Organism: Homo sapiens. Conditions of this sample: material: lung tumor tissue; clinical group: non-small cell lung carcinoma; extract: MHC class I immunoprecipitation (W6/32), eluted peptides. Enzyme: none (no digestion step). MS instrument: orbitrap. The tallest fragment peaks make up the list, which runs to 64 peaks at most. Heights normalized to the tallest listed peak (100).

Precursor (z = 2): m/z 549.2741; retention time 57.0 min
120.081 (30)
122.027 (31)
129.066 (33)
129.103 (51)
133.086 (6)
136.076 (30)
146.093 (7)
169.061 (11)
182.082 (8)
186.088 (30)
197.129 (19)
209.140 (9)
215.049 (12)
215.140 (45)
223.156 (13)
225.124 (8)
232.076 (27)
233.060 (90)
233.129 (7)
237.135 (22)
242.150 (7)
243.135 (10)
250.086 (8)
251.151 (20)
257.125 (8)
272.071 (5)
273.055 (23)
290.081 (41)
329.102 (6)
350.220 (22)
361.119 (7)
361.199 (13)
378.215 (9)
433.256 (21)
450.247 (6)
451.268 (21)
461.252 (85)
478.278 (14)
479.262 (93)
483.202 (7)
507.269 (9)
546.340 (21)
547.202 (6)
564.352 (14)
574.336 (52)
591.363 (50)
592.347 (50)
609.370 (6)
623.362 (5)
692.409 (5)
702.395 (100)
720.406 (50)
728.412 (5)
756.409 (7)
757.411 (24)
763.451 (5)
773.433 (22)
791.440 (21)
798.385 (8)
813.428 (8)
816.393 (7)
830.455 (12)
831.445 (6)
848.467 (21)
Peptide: EIVHIQAGQC - 0.50; or EIVHLQAGQC - 0.50
Leucine and isoleucine cannot be told apart here.
Explained peaks for the first candidate: [(122.027, "y1"), (129.066, "internal AG"), (186.088, "internal GQ"), (209.140, "internal VH-CO"), (215.140, "a2"), (223.156, "internal HI-CO"), (225.124, "b2-H2O"), (232.076, "y2-H2O"), (233.060, "y2-NH3"), (237.135, "internal VH"), (242.150, "internal IQ"), (243.135, "b2"), (250.086, "y2"), (251.151, "internal HI"), (257.125, "internal QAG"), (290.081, "y3-NH3"), (350.220, "internal IVH"), (361.119, "y4-NH3"), (450.247, "internal HIQA"), (451.268, "a4"), (461.252, "b4-H2O"), (478.278, "internal VHIQ"), (479.262, "b4"), (564.352, "a5"), (574.336, "b5-H2O"), (592.347, "b5"), (692.409, "a6"), (702.395, "b6-H2O"), (720.406, "b6"), (763.451, "a7"), (773.433, "b7-H2O"), (791.440, "b7"), (830.455, "b8-H2O"), (831.445, "b8-NH3"), (848.467, "b8")]